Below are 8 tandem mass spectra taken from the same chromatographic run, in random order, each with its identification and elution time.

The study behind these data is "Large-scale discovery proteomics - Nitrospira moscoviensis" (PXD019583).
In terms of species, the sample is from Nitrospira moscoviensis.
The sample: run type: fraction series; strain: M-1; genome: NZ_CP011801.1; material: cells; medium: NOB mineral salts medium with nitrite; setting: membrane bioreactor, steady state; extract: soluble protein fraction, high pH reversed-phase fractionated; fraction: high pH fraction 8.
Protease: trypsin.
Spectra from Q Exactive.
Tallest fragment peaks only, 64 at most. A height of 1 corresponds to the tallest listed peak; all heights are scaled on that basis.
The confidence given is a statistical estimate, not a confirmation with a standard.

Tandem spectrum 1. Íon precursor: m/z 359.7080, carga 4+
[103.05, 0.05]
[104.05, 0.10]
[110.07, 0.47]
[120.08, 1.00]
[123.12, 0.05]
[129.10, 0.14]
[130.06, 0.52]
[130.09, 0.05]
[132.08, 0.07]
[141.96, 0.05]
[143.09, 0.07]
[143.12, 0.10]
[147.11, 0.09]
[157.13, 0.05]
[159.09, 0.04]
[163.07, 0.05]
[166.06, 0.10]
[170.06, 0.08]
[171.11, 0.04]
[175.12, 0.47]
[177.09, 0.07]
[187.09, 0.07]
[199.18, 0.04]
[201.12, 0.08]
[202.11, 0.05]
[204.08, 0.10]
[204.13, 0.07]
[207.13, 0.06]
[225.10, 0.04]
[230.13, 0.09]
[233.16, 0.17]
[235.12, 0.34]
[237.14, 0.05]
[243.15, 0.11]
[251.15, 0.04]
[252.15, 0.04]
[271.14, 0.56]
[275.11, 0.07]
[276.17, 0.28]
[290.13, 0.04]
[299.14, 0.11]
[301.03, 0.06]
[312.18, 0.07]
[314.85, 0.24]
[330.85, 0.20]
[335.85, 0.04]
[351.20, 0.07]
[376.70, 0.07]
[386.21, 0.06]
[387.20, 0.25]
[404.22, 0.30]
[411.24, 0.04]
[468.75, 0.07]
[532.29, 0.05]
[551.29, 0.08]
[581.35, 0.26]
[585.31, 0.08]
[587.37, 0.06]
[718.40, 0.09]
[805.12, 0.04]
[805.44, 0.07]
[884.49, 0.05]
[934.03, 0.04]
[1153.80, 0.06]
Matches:
1) FLLGSISHGIVHR (confident)
Marked peaks: 175.12 y1 | 312.18 y2 | 411.24 y3 | 581.35 y5 | 805.44 y7 | 335.85 y9(3+) | 718.40 b7 | 351.20 y6-NH3(2+) | 243.15 b2-H2O | 233.16 a2 | 110.07 imm. H | 120.08 imm. F
Recorded at 51.4 min

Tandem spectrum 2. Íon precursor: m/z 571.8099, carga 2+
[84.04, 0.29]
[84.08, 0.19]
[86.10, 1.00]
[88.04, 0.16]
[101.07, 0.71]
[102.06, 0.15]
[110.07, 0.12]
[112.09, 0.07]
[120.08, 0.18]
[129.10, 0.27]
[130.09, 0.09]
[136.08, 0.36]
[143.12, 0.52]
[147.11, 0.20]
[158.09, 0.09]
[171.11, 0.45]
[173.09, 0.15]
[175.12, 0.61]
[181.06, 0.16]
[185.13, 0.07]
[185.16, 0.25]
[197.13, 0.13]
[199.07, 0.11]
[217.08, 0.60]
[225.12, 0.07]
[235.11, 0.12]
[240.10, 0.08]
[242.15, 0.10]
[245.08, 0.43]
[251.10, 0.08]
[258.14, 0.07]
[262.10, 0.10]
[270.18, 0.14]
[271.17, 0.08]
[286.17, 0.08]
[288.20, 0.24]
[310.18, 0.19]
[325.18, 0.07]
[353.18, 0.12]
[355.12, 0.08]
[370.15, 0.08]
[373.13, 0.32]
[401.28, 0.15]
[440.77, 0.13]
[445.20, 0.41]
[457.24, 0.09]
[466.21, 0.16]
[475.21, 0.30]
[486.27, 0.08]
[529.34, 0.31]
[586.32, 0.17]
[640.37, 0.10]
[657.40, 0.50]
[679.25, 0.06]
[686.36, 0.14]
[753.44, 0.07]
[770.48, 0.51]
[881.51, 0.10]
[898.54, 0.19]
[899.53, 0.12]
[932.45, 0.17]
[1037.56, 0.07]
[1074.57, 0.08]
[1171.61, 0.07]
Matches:
1) DEQLQQLIR (confident)
Marked peaks: 175.12 y1 | 288.20 y2 | 401.28 y3 | 529.34 y4 | 657.40 y5 | 770.48 y6 | 898.54 y7 | 245.08 b2 | 373.13 b3 | 158.09 y1-NH3 | 271.17 y2-NH3 | 640.37 y5-NH3 | 881.51 y7-NH3 | 355.12 b3-H2O | 88.04 a1 | 217.08 a2 | 242.15 QL internal | 84.04 imm. E-H2O | 86.10 imm. L/I | 101.07 imm. Q | 102.06 imm. E | 112.09 imm. R-NH3
Recorded at 52.6 min

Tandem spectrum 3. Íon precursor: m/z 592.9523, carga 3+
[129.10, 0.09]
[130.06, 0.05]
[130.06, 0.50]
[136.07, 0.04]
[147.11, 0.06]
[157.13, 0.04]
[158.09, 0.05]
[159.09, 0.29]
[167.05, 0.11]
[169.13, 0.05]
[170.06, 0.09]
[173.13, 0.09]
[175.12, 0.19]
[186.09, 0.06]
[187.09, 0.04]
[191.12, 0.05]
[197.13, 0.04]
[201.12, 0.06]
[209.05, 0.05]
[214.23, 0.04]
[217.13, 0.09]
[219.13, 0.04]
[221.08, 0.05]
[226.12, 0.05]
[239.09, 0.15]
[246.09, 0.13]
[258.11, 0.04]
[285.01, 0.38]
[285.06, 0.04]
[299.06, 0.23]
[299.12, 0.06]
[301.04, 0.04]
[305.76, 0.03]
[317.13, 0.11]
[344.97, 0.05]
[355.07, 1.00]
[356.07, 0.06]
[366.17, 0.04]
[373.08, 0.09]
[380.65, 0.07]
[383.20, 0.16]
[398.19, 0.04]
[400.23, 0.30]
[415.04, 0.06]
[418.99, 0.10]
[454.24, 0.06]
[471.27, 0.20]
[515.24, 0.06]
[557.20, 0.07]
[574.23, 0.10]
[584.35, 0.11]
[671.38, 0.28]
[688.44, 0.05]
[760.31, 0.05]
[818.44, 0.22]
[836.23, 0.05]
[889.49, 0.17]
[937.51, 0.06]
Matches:
1) MNAADAWQAFSIAPQR (confident)
Marked peaks: 175.12 y1 | 400.23 y3 | 471.27 y4 | 584.35 y5 | 671.38 y6 | 818.44 y7 | 889.49 y8 | 246.09 b2 | 317.13 b3 | 574.23 b6 | 760.31 b7 | 158.09 y1-NH3 | 383.20 y3-NH3 | 454.24 y4-NH3 | 299.12 b3-H2O | 557.20 b6-NH3 | 258.11 AAD internal | 159.09 imm. W
Recorded at 84.7 min

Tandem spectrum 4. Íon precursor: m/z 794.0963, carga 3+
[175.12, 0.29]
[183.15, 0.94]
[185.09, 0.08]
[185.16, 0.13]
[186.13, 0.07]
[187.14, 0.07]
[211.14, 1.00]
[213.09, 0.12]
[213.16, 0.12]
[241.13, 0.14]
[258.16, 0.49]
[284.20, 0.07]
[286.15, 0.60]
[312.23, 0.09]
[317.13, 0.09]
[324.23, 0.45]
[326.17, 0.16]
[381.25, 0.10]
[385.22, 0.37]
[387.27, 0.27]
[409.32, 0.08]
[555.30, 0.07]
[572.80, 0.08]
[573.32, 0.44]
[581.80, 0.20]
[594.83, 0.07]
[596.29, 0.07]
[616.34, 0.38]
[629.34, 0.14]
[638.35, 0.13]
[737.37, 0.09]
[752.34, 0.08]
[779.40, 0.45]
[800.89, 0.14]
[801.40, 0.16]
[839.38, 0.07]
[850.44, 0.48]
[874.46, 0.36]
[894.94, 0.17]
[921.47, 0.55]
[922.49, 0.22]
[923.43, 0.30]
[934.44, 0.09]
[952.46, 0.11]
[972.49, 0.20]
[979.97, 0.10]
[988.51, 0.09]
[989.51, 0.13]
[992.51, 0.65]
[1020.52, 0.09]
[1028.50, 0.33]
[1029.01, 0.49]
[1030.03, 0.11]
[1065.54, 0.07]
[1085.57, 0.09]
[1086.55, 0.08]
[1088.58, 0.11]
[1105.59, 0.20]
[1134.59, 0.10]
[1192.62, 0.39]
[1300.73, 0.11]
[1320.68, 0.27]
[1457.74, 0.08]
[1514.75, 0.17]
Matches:
1) IPLLGVC(cam)LGHQSLAAAYGGDVIR (confident)
Marked peaks: 175.12 y1 | 387.27 y3 | 616.34 y6 | 779.40 y7 | 850.44 y8 | 921.47 y9 | 992.51 y10 | 1105.59 y11 | 1192.62 y12 | 1320.68 y13 | 1457.74 y14 | 1514.75 y15 | 972.49 y19(2+) | 1085.57 y21(2+) | 211.14 b2 | 324.23 b3 | 594.83 b11(2+) | 638.35 b12(2+) | 1088.58 y11-NH3 | 1020.52 y20-NH3(2+) | 629.34 b12-H2O(2+) | 874.46 b17-NH3(2+) | 988.51 b20-H2O(2+) | 183.15 a2 | 185.16 VI-CO internal | 213.16 VI internal | 284.20 LLG internal | 317.13 GVC(cam) internal | 381.25 PLLG internal
Recorded at 85.6 min

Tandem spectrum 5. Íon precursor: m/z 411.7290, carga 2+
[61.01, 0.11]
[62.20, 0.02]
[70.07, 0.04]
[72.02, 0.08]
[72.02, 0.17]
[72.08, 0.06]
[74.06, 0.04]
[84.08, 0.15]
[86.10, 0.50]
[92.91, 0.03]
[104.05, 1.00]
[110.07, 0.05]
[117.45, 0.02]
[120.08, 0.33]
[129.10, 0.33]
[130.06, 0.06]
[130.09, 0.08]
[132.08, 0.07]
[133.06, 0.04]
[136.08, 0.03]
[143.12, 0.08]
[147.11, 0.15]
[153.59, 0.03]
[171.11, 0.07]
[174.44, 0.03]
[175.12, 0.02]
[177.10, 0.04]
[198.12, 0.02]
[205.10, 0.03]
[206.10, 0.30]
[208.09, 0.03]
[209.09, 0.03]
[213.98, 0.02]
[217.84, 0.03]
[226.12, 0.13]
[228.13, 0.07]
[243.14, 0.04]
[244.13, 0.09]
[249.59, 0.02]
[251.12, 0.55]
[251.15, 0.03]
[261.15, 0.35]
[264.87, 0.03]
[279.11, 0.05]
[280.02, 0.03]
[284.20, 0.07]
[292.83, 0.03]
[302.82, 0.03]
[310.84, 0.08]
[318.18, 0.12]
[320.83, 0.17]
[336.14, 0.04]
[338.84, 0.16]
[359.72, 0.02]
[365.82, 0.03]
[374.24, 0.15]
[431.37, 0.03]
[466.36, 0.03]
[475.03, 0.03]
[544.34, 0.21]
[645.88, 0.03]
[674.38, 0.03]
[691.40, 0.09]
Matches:
1) MFGLLNK (confident)
Marked peaks: 147.11 y1 | 261.15 y2 | 374.24 y3 | 544.34 y5 | 691.40 y6 | 279.11 b2 | 336.14 b3 | 129.10 y1-H2O | 130.09 y1-NH3 | 243.14 y2-H2O | 244.13 y2-NH3 | 674.38 y6-NH3 | 251.12 a2 | 143.12 GL-CO internal | 171.11 GL internal | 177.10 FG-CO internal | 205.10 FG internal | 228.13 LN internal | 284.20 GLL internal | 318.18 FGL internal | 84.08 imm. K-NH3 | 86.10 imm. L/I | 104.05 imm. M | 120.08 imm. F
Recorded at 50.6 min

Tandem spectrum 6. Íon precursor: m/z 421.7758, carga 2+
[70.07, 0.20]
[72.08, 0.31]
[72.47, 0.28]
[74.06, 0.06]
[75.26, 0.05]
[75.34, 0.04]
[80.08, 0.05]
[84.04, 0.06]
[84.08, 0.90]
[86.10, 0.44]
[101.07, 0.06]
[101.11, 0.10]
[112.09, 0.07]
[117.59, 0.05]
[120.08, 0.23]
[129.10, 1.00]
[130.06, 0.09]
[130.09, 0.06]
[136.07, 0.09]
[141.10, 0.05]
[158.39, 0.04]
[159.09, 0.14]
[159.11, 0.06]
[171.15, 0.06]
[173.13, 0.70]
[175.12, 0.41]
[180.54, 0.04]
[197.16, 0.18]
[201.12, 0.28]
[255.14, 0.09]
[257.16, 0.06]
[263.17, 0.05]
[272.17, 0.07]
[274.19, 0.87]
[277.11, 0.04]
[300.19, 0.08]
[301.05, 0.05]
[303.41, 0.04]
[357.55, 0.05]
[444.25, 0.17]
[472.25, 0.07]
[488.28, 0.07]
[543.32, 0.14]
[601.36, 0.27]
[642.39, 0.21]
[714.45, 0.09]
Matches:
1) KIIVDVR (confident)
Marked peaks: 175.12 y1 | 274.19 y2 | 488.28 y4 | 601.36 y5 | 714.45 y6 | 257.16 y2-NH3 | 101.11 a1 | 72.08 imm. V | 84.08 imm. K-NH3 | 86.10 imm. L/I | 112.09 imm. R-NH3
Another precursor seems to contribute: TVVVTAPR/2 at m/z 421.76, with 201.12 b2 | 272.17 y2 | 300.19 b3 | 444.25 y4 | 543.32 y5 | 642.39 y6
Recorded at 19.5 min

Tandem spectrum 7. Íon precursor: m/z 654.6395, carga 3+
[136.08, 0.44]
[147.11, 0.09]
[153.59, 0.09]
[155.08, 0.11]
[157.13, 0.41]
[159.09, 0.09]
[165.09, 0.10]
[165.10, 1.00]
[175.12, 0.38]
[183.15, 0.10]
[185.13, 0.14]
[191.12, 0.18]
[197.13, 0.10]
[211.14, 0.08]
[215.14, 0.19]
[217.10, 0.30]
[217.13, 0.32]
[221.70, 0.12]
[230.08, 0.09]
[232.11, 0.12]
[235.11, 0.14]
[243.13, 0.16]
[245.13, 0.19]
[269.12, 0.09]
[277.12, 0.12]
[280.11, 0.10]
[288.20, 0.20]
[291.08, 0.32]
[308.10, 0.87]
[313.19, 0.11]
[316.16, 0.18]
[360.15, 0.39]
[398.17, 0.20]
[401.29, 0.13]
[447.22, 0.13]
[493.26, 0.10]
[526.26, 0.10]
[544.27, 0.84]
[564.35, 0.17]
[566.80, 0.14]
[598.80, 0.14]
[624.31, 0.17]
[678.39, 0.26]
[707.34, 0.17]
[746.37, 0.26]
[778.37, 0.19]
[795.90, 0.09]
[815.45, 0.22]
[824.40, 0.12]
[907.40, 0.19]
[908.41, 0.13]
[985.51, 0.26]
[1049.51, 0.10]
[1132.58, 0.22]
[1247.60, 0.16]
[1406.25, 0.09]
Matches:
1) FC(cam)VPFDFSM(ox)HNYLLR (confident)
Marked peaks: 175.12 y1 | 288.20 y2 | 401.29 y3 | 564.35 y4 | 678.39 y5 | 815.45 y6 | 1049.51 y8 | 598.80 y9(2+) | 778.37 y12(2+) | 308.10 b2 | 985.51 y8-CH4SO | 1132.58 y9-CH4SO | 566.80 y9-CH4SO(2+) | 746.37 y12-CH4SO(2+) | 280.11 a2 | 360.15 PFD internal | 136.08 imm. Y
Recorded at 88.8 min

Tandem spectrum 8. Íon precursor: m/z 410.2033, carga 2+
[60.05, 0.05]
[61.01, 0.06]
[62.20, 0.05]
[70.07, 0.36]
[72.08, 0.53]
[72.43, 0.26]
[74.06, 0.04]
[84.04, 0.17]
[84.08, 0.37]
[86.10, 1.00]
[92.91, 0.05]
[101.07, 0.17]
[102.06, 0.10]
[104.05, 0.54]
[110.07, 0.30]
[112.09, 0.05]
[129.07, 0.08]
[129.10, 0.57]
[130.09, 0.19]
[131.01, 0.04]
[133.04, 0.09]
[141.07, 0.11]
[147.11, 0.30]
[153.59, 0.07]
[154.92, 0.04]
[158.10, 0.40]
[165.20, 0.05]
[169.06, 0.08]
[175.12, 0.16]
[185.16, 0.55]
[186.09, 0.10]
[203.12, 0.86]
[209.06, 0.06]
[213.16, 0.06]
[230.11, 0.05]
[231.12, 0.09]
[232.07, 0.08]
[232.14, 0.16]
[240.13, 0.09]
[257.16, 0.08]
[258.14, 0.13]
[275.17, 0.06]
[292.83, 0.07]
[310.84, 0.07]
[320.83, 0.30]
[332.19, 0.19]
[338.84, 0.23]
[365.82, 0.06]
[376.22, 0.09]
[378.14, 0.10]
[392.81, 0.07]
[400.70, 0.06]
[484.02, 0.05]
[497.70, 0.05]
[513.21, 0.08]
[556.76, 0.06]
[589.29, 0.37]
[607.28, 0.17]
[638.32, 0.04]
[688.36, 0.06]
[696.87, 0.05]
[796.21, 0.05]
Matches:
1) MVGAEGQK (confident)
Marked peaks: 147.11 y1 | 275.17 y2 | 332.19 y3 | 589.29 y6 | 688.36 y7 | 231.12 b2 | 129.10 y1-H2O | 130.09 y1-NH3 | 257.16 y2-H2O | 258.14 y2-NH3 | 203.12 a2 | 72.08 imm. V | 84.04 imm. E-H2O | 84.08 imm. K-NH3 | 101.07 imm. Q | 102.06 imm. E | 104.05 imm. M
Recorded at 3.8 min